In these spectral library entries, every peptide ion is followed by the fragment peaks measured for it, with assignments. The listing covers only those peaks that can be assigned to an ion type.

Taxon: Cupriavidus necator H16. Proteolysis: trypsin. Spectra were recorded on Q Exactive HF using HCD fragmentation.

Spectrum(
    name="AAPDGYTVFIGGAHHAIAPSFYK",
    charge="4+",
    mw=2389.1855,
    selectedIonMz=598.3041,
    masses=[678.3467, 734.8885, 808.4223, 641.3296, 633.2877, 712.3676, 896.4902, 1033.5468, 310.1760, 270.1084, 534.2197, 433.1718, 213.0872, 825.4517, 908.4810, 649.8354, 981.5035, 323.1465, 585.8065, 185.0920, 857.9565, 1018.5243, 517.2769, 1355.6868, 457.2444, 669.8430, 201.1235, 669.3414],
    heights=[100, 45, 35, 27, 22, 20, 19, 18, 16, 15, 14, 13, 12, 11, 10, 8, 8, 8, 7, 7, 7, 6, 6, 5, 5, 5, 4, 4],
    ion=["y13²⁺", "y14²⁺", "y15²⁺", "y5", "PDGYTV internal", "y6", "y8", "y9", "y2", "PDG internal", "PDGYT internal", "PDGY internal", "PD internal", "y7", "y17²⁺", "y12²⁺", "y18-NH3²⁺", "GGAH internal", "y10²⁺", "PS internal", "y16²⁺", "y19²⁺", "y9²⁺", "y13", "y3", "y13-H2O²⁺+i", "TV internal", "y13-H2O²⁺"]
)
Confidence in the match: confident

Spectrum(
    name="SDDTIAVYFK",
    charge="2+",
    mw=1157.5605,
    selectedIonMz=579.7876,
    masses=[627.3508, 203.0666, 86.0971, 457.2450, 175.0716, 294.1814, 147.1129, 740.4346, 401.1305, 419.1410, 318.0933, 956.5095, 556.3136, 120.0810, 841.4821, 215.1394, 129.1024, 217.0823, 334.1761, 136.0759, 401.2028, 130.0865, 84.0814, 284.1972, 189.0870, 276.1706, 300.0826],
    heights=[100, 88, 85, 71, 65, 54, 48, 46, 43, 41, 39, 36, 32, 31, 27, 24, 24, 22, 21, 21, 15, 15, 12, 11, 9, 9, 9],
    ion=["y5", "b2", "imm(L/I)", "y3", "a2", "y2", "y1", "y6", "b4-H2O", "b4", "b3", "y8", "y4", "imm(F)", "y7", "TI internal", "y1-H2O", "DT internal", "AVY internal", "imm(Y)", "DTIA internal", "y1-NH3", "imm(K-NH3)", "IAV internal", "DT-CO internal", "y2-H2O", "b3-H2O"]
)
Confidence in the match: confident

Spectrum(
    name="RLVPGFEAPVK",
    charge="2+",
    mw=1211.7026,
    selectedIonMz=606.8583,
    masses=[870.4838, 147.1129, 343.2343, 799.4469, 86.0971, 129.1024, 130.0864, 201.0873, 414.2712, 369.2612, 84.0814, 1066.6052, 842.4894, 197.1288, 102.0554, 169.1338, 1038.6107, 120.0811, 844.4541, 771.4517, 400.2267, 598.3489, 670.4053, 435.7454, 246.1814, 84.0450, 173.0925, 523.3351],
    heights=[100, 90, 70, 69, 62, 41, 38, 36, 35, 29, 29, 28, 25, 25, 23, 21, 20, 17, 15, 13, 13, 12, 12, 11, 10, 10, 8, 7],
    ion=["b8", "y1", "y3", "b7", "imm(L/I)", "y1-H2O", "y1-NH3", "EA internal", "y4", "b3", "imm(K-NH3)", "b10", "a8", "VP internal", "imm(E)", "VP-CO internal", "a10", "imm(F)", "y8", "a7", "b7²⁺", "parent-NH3²⁺", "b6", "b8²⁺", "y2", "imm(E-H2O)", "EA-CO internal", "b5"]
)
Confidence in the match: confident

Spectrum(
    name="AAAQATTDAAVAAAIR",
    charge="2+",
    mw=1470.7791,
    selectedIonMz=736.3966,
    masses=[1059.5790, 1130.6169, 958.5319, 200.1031, 857.4844, 143.0815, 742.4564, 671.4198, 214.1187, 342.1771, 501.3144, 271.1400, 600.3826, 413.2143, 620.8359, 175.1191, 430.2772, 325.1506, 1112.6084, 115.0869, 359.2402, 496.2502, 385.2193, 1241.6543, 396.1857, 395.2039, 656.3531, 288.2027, 172.1083, 314.1828, 1258.6799, 514.2625, 727.3918, 1041.5702],
    heights=[100, 81, 62, 47, 45, 31, 31, 28, 27, 26, 26, 22, 19, 17, 17, 13, 13, 12, 11, 10, 9, 7, 7, 6, 6, 5, 5, 5, 5, 4, 4, 4, 4, 3],
    ion=["y11", "y12", "y10", "AQ internal", "y9", "b2", "y8", "y7", "b3", "b4", "y5", "AAQ internal", "y6", "b5", "y13-H2O²⁺", "y1", "y4", "b4-NH3", "y12-H2O", "a2", "y3", "b6-H2O", "a5", "y13-NH3", "b5-NH3", "b5-H2O", "y14-H2O²⁺", "y2", "AQ-CO internal", "a4", "y13", "b6", "parent-H2O²⁺", "y11-H2O"]
)
Confidence in the match: confident